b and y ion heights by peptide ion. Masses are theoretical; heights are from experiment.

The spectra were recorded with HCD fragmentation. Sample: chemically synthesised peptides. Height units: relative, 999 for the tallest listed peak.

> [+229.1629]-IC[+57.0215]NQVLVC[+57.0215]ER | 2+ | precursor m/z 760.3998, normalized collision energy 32
175.119   460 y1
304.162   40 y2
343.254   999 b1
464.192   130 y3
503.285   110 b2
563.261   90 y4
617.328   110 b3
676.345   170 y5
745.386   270 b4
844.455   400 b5
903.472   80 y7
957.539   390 b6
1017.515   120 y8
1056.607   280 b7
1177.545   609 y9
1216.638   70 b8
1345.681   190 b9

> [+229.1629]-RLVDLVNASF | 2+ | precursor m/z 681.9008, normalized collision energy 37
166.086   210 y1
253.118   190 y2
386.271   40 b1
413.771   250 b5(2+)
463.305   260 b6(2+)
499.355   20 b2
520.327   999 b7(2+)
555.845   230 b8(2+)
598.424   40 b3
599.361   100 b9(2+)
713.451   440 b4
826.535   260 b5
925.603   160 b6
1039.646   220 b7
1110.683   50 b8
1197.715   10 b9

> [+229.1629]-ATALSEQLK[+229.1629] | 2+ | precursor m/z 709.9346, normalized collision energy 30
301.207   859 b1
376.276   999 y1
402.255   410 b2
473.292   869 b3
489.360   480 y2
586.376   989 b4
617.418   609 y3
673.408   300 b5
746.461   290 y4
802.451   450 b6
833.493   899 y5
930.509   539 b7
946.577   340 y6
1017.614   450 y7
1043.593   490 b8
1118.662   519 y8

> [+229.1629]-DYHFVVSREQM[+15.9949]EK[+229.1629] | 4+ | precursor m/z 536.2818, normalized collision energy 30
323.163   999 b3(2+)
345.197   383 b1
376.276   83 y1
396.698   599 b4(2+)
446.232   233 b5(2+)
495.766   67 b6(2+)
499.936   17 y10(3+)
505.318   50 y2
508.260   400 b2
533.282   17 y6(2+)
545.622   67 y11(3+)
576.798   266 y7(2+)
599.977   166 y12(3+)
617.333   100 b8(2+)
626.332   999 y8(2+)
645.319   516 b3
675.866   833 y9(2+)
749.400   400 y10(2+)
792.388   17 b4

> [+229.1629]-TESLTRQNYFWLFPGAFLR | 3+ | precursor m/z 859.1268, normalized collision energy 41
175.119   959 y1
288.203   120 y2
331.218   210 b1
435.271   70 y3
459.266   150 b6(2+)
460.260   300 b2
506.309   70 y4
523.296   30 b7(2+)
547.292   470 b3
563.330   160 y5
580.317   170 b8(2+)
660.377   999 b4
661.849   270 b9(2+)
735.383   440 b10(2+)
761.424   270 b5
807.451   290 y7
828.423   320 b11(2+)
884.965   90 b12(2+)
917.525   70 b6
920.535   240 y8
958.499   50 b13(2+)
1058.560   40 y17(2+)
1106.615   200 y9
1159.627   40 b8
1253.683   130 y10
1322.690   30 b9
1416.746   60 y11
1469.759   60 b10
1530.789   30 y12
1655.838   30 b11
1658.848   40 y13

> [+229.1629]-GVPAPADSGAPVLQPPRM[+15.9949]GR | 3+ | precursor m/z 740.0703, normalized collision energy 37
175.119   120 y1
232.140   80 y2
287.192   400 b1
365.195   90 y6(2+)
379.176   20 y3
386.260   999 b2
483.313   40 b3
485.766   30 y8(2+)
554.350   779 b4
583.827   110 y10(2+)
619.345   20 y11(2+)
647.856   10 y12(2+)
691.372   270 y13(2+)
722.440   80 b6
729.382   90 y6
748.886   20 y14(2+)
832.930   60 y16(2+)
837.467   290 b7
857.441   20 y7
868.449   20 y17(2+)
916.975   180 y18(2+)
924.499   30 b8
981.520   120 b9
1022.546   20 b19(2+)
1052.557   300 b10
1149.610   30 b11
1248.679   20 b12
1361.763   20 b13

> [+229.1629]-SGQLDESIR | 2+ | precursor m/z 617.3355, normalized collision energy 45
175.119   999 y1
288.203   120 y2
317.202   160 b1
374.224   160 b2
375.235   320 y3
502.282   509 b3
504.278   490 y4
615.366   120 b4
619.305   30 y5
730.393   280 b5
732.389   130 y6
859.436   80 b6
860.447   160 y7
917.469   20 y8

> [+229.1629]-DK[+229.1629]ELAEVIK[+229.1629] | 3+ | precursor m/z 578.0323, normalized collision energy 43
345.197   330 b1
351.731   90 b2(2+)
376.276   809 y1
416.252   839 b3(2+)
472.794   420 b4(2+)
489.360   470 y2
508.313   390 b5(2+)
572.834   999 b6(2+)
588.428   240 y3
622.369   220 b7(2+)
678.911   40 b8(2+)
694.450   100 y8(2+)
702.455   20 b2
717.471   140 y4
788.508   360 y5
831.498   90 b3
901.592   60 y6
944.582   60 b4
1015.619   70 b5
1030.635   30 y7
1144.661   120 b6
1243.730   40 b7

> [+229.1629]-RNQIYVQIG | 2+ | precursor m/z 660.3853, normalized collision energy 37
189.123   60 y2
317.182   30 y3
371.232   170 b4(2+)
386.271   20 b1
416.250   10 y4
452.764   599 b5(2+)
500.314   10 b2
502.298   430 b6(2+)
566.327   999 b7(2+)
622.869   60 b8(2+)
628.373   40 b3
741.457   70 b4
904.520   160 b5
1003.589   140 b6
1131.647   120 b7

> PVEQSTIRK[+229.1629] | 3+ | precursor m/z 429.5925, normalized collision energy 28
197.128   80 b2
326.171   20 b3
376.276   50 y1
417.274   50 y5(2+)
481.303   200 y6(2+)
545.825   999 y7(2+)
595.359   809 y8(2+)

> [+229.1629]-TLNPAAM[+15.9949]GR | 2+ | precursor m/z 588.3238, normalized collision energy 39
175.119   260 y1
232.140   170 y2
331.218   380 b1
444.302   260 b2
558.345   999 b3
618.303   60 y6
655.398   70 b4
726.435   240 b5
732.346   40 y7
797.472   240 b6
845.430   30 y8